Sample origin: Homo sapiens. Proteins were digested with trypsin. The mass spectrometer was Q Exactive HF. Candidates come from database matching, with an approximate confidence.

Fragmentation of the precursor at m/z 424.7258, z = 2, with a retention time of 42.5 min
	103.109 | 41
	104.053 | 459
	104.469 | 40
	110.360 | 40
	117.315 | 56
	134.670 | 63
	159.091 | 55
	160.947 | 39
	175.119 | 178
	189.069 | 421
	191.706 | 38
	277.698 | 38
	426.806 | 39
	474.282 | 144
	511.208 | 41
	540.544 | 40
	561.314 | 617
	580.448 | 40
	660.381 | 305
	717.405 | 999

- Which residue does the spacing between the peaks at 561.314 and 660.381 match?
  The two peaks differ by 99.067; this matches valine (V), residue mass 99.068.

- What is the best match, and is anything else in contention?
  MGVSWIR
Certainty: near certain

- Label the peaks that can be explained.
  717.405 y6
561.314 y4
104.053 imm. M
189.069 b2
660.381 y5
175.119 y1
474.282 y3
159.091 imm. W

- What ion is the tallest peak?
  The ion y6 accounts for m/z 717.405: the last 6 residues (GVSWIR), charge 1+.